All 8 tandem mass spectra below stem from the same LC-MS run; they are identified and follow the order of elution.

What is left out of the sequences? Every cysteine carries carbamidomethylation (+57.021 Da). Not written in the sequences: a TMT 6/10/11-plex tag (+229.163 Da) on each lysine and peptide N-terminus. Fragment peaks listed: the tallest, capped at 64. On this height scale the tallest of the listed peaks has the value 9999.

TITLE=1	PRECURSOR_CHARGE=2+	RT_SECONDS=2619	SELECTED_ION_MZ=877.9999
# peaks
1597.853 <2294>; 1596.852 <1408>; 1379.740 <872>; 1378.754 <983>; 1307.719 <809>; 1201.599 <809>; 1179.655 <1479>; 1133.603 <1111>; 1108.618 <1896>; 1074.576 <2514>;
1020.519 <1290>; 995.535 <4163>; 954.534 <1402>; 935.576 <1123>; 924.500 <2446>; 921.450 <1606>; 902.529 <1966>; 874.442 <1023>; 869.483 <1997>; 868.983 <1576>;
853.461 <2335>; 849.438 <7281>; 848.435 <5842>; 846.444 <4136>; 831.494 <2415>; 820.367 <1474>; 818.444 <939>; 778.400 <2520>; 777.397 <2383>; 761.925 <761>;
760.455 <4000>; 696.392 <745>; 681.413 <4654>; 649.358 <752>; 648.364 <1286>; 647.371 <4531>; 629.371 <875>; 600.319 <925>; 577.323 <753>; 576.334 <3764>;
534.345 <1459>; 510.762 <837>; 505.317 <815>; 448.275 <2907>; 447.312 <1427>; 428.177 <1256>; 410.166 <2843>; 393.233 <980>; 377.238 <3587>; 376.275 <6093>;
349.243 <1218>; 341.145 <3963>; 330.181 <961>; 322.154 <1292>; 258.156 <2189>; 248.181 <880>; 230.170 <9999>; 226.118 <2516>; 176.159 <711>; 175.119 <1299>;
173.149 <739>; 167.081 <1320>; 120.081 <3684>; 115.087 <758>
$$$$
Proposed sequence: FAQAIAAGDFSAK
Posterior probability: 99%
Intensity explained: 52%
Annotated peaks: Imm-F = 120.081, cleaved tag = 230.170, a1 = 349.243, y1 = 376.275, b1 = 377.238, y2 = 447.312, b2 = 448.275, y3 = 534.345, b3 = 576.334, b4 = 647.371, y4 = 681.413, b5 = 760.455, b6 = 831.494, y6 = 853.461, parent-H2O^2 = 868.983, parent-NH3^2 = 869.483, b7 = 902.529, y7 = 924.500, y8 = 995.535, b9 = 1074.576, y9 = 1108.618, y10 = 1179.655, y11 = 1307.719, y12 = 1378.754

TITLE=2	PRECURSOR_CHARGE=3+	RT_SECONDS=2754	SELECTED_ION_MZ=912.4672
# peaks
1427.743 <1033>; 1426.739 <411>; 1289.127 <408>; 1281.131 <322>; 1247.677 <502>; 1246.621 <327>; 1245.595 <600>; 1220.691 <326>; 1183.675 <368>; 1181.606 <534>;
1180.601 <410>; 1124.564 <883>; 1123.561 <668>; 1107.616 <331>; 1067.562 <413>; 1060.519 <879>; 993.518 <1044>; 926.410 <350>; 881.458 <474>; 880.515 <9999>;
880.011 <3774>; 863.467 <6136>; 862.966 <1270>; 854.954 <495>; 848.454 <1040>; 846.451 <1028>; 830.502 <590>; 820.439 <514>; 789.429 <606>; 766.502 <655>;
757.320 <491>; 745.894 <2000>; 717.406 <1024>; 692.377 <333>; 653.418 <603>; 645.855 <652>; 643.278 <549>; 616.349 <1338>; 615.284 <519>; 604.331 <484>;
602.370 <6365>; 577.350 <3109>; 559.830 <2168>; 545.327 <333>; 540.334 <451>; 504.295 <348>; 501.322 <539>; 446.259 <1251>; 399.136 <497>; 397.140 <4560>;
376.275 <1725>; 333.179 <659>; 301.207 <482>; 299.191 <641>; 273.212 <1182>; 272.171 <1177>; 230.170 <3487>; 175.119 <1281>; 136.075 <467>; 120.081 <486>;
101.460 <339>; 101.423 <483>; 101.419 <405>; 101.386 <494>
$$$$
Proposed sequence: ASLDGFYFDAEGDKQEMVVR
Posterior probability: 90%
Intensity explained: 22%
Annotated peaks: Imm-F = 120.081, Imm-Y = 136.075, y1 = 175.119, cleaved tag = 230.170, a1 = 273.212, b1 = 301.207, b3 = 501.322, y4 = 504.295, y7^2 = 559.830, b4 = 616.349, y9^2 = 645.855, y11^2 = 745.894, b6 = 820.439, y16^2 = 1060.519, b9 = 1245.595, b19^2 = 1281.131

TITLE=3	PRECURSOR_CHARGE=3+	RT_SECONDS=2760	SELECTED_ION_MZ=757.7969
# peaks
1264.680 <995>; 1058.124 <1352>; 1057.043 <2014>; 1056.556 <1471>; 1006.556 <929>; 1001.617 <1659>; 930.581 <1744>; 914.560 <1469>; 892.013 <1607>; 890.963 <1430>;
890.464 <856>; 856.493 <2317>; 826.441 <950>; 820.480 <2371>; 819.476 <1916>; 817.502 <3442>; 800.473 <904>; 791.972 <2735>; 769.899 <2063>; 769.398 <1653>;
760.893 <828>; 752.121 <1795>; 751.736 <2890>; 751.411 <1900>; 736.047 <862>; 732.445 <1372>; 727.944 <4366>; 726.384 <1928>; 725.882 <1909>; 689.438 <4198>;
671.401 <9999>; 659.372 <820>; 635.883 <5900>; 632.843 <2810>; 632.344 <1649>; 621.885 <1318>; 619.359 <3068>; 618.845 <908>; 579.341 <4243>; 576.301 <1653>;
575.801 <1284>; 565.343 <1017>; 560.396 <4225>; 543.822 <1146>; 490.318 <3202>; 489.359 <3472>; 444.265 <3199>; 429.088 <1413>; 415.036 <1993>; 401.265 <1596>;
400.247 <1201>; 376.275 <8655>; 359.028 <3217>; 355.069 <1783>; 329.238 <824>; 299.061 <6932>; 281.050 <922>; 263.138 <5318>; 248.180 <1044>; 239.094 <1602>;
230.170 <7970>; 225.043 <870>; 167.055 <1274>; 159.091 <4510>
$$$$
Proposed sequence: VDKPMGAIAIQEALK
Posterior probability: 99%
Intensity explained: 51%; Protein: Asp/Glu/hydantoin racemase (DQK91_05245, A0A6P1ZKF1); Location: 98-112
Annotated peaks: cleaved tag = 230.170, b1 = 329.238, y1 = 376.275, y5-H2O^2 = 400.247, b3^2 = 401.265, b2 = 444.265, y2 = 489.359, b6^2 = 543.822, y3 = 560.396, b7^2 = 579.341, y10^2 = 621.885, b8^2 = 635.883, b9^2 = 671.401, y4 = 689.438, b10^2 = 727.944, parent-NH3^3 = 752.121, b11^2 = 791.972, y5-NH3 = 800.473, y5 = 817.502, b12^2 = 856.493, b13^2 = 892.013, y13^2 = 914.560, y6 = 930.581, y7 = 1001.617

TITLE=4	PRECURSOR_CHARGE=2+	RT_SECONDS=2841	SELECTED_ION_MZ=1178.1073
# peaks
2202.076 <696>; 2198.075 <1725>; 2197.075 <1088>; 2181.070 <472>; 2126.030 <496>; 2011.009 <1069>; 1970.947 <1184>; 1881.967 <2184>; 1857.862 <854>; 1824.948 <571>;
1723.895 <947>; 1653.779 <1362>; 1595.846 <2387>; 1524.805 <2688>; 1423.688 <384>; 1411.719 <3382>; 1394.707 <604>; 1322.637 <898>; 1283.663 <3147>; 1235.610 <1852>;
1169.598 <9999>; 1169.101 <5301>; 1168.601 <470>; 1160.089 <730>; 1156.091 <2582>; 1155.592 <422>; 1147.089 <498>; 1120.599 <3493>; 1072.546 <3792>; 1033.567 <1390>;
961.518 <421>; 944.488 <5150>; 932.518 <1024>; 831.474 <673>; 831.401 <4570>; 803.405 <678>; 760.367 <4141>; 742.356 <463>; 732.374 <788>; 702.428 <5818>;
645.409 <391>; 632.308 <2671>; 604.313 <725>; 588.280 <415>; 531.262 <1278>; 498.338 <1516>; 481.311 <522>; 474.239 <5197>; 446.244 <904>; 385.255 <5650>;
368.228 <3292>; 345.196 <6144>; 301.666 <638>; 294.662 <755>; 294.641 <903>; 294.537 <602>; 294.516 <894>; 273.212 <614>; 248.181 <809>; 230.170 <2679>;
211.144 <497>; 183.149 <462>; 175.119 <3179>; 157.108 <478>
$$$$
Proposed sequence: DEGTQALQYSTTEGFLPLR
Posterior probability: 99%
Intensity explained: 87%
Annotated peaks: y1-H2O = 157.108, y1 = 175.119, int(LP-CO) = 183.149, int(LP) = 211.144, cleaved tag = 230.170, b1 = 345.196, y3-NH3 = 368.228, y3 = 385.255, a2 = 446.244, b2 = 474.239, y4-NH3 = 481.311, y4 = 498.338, b3 = 531.262, a4 = 604.313, b4 = 632.308, y5 = 645.409, y6 = 702.428, a5 = 732.374, b5-H2O = 742.356, b5 = 760.367, a6 = 803.405, b6 = 831.401, y7 = 831.474, y8 = 932.518, b7 = 944.488, y9 = 1033.567, b8 = 1072.546, y10 = 1120.599, parent-H2O^2 = 1169.101, parent-NH3^2 = 1169.598, b9 = 1235.610, y11 = 1283.663, b10 = 1322.637, y12 = 1411.719, b11 = 1423.688, y13 = 1524.805, y14 = 1595.846, b13 = 1653.779, y15 = 1723.895, y16 = 1824.948, b15 = 1857.862, y17 = 1881.967, b16 = 1970.947, y18 = 2011.009, b18 = 2181.070

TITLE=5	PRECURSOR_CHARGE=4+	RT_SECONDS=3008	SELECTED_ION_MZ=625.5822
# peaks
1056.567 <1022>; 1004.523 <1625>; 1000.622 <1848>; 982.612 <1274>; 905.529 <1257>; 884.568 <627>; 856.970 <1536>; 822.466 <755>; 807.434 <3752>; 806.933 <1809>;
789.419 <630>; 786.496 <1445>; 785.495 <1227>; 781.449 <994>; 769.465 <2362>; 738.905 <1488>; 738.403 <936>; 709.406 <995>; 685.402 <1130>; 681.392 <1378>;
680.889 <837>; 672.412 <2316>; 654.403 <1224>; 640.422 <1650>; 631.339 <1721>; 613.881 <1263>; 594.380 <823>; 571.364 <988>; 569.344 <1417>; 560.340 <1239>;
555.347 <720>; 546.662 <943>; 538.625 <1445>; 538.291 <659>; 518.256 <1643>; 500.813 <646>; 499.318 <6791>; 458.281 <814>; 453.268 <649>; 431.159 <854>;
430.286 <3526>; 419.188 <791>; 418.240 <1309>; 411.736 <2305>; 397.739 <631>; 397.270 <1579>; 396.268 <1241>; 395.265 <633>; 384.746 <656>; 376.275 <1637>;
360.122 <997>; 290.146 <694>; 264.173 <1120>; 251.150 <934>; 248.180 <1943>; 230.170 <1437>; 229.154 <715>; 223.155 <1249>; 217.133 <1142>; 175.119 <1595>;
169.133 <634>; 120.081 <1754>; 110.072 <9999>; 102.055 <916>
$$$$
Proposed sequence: TVPIEPFPDM[Oxidation]APGTGIIVEDR
Posterior probability: 90%
Intensity explained: 20%; Protein: Uncharacterized protein (DQK91_06460, A0A6P1ZJQ5); Location: 58-78
Annotated peaks: Imm-E = 102.055, Imm-F = 120.081, y1 = 175.119, cleaved tag = 230.170, y2 = 290.146, y3 = 419.188, b2 = 430.286, y4 = 518.256, y5 = 631.339, b4 = 640.422, b5 = 769.465, y10 = 1056.567

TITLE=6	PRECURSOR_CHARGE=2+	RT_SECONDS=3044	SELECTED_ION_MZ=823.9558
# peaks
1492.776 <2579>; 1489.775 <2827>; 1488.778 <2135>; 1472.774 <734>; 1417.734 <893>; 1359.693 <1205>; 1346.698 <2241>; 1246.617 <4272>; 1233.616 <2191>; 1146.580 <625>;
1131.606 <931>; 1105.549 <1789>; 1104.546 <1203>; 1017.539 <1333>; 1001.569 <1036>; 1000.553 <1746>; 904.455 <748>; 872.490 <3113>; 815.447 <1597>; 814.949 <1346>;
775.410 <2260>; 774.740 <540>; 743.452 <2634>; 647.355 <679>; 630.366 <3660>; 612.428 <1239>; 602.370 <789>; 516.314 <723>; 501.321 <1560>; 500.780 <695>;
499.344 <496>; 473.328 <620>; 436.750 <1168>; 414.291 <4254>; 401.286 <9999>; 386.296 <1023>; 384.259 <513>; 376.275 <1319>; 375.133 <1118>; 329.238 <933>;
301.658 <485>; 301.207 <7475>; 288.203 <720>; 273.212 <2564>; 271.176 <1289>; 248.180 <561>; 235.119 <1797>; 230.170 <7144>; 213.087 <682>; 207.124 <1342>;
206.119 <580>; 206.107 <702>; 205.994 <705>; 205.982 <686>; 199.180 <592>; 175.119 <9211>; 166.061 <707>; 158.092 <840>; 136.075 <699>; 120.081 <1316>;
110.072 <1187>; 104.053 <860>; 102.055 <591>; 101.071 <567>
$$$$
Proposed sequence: ALSELEQMDLIR
Posterior probability: 99%
Intensity explained: 72%; Protein: Phosphonate metabolism transcriptional regulator PhnF (phnF, A0A6P1ZIZ9); Location: 54-65
Annotated peaks: Imm-Q = 101.071, Imm-E = 102.055, Imm-M = 104.053, y1-NH3 = 158.092, y1 = 175.119, cleaved tag = 230.170, y2-NH3 = 271.176, a1 = 273.212, y2 = 288.203, b1 = 301.207, int(QMD) = 375.133, y3-NH3 = 384.259, a2 = 386.296, y3 = 401.286, b2 = 414.291, a3 = 473.328, b3 = 501.321, y4 = 516.314, a4 = 602.370, b4 = 630.366, y5 = 647.355, b5 = 743.452, y6 = 775.410, parent-H2O^2 = 814.949, parent-NH3^2 = 815.447, b6 = 872.490, y7 = 904.455, b7 = 1000.553, y8 = 1017.539, y9 = 1146.580, y10 = 1233.616, b9 = 1246.617, y11 = 1346.698, b10 = 1359.693, b11 = 1472.774

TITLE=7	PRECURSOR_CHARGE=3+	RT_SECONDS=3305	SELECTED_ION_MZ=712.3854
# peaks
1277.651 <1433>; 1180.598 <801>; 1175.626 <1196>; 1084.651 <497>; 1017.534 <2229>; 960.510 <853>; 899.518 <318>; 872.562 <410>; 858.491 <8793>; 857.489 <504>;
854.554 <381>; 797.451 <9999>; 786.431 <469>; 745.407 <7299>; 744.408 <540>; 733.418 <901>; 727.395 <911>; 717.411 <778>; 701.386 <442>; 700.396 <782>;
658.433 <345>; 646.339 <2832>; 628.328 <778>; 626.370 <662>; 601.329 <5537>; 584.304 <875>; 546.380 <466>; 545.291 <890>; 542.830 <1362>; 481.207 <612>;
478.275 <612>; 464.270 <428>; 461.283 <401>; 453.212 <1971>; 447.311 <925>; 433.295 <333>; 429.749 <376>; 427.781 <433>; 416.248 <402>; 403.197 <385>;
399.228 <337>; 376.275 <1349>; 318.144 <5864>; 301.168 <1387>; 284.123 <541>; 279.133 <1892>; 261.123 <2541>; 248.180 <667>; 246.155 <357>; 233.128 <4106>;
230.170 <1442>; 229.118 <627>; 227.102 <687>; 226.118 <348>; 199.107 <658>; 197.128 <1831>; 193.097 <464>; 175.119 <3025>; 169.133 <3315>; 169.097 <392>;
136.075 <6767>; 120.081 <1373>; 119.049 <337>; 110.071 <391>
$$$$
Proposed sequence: WETVLPYGYPVPTLDR
Posterior probability: 99%
Intensity explained: 78%
Annotated peaks: Imm-Y = 136.075, int(PV-CO) = 169.133, y1 = 175.119, int(PV) = 197.128, int(PT) = 199.107, int(LD) = 229.118, cleaved tag = 230.170, int(PY-CO) = 233.128, int(PY) = 261.123, y5^2 = 301.168, int(PYG) = 318.144, y7^2 = 399.228, b1 = 416.248, int(PYGY) = 481.207, b2 = 545.291, y5-NH3 = 584.304, y5 = 601.329, b3-H2O = 628.328, b3 = 646.339, y6 = 700.396, a4 = 717.411, b4-H2O = 727.395, b4 = 745.407, y7 = 797.451, b5 = 858.491, y8 = 960.510, y9 = 1017.534, b8 = 1175.626, y10 = 1180.598, y11 = 1277.651

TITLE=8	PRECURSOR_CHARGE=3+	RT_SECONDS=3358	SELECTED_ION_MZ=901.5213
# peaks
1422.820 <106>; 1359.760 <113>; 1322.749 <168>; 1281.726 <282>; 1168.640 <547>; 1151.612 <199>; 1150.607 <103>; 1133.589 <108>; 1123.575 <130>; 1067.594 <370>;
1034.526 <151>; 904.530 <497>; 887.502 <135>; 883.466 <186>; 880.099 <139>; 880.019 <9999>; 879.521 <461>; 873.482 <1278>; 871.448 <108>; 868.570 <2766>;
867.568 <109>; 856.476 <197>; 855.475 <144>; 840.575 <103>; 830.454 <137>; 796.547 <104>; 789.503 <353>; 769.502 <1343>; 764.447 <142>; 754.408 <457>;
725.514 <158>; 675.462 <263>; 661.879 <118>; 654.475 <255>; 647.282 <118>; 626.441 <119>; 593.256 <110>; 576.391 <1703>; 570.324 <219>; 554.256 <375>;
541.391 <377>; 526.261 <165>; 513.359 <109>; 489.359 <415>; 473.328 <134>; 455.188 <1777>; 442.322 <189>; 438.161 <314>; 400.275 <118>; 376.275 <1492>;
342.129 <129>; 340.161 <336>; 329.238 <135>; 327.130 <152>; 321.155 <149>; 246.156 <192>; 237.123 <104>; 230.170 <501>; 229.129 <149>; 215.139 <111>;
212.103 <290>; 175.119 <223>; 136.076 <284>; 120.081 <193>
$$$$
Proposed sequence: VLVLDVPNQDVITYDNVSIK
Posterior probability: 99%
Intensity explained: 47%; Protein: Slipin family protein (DQK91_04150, A0A6P1ZNI5); Location: 63-82
Annotated peaks: Imm-Y = 136.076, cleaved tag = 230.170, b1 = 329.238, int(PNQ) = 340.161, y1 = 376.275, b2 = 442.322, int(PNQD) = 455.188, y2 = 489.359, b3 = 541.391, int(PNQDV) = 554.256, y3 = 576.391, b4 = 654.475, y4 = 675.462, y18^3 = 754.408, b5 = 769.502, y5 = 789.503, a6 = 840.575, b6 = 868.570, y6-NH3 = 887.502, y6 = 904.530, y7 = 1067.594, y8-NH3 = 1151.612, y8 = 1168.640, y9 = 1281.726, b10 = 1322.749

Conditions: The sample material stems from Oceanidesulfovibrio marinus. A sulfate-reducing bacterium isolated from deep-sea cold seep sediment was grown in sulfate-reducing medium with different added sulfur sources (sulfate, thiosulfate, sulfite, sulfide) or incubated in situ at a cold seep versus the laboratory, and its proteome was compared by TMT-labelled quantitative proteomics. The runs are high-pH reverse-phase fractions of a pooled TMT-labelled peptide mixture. Conditions of this sample: run type: fraction series; strain: CS1; material: cells. Proteins were cut into peptides with trypsin. Instrument: Q Exactive Plus; fragmentation: HCD.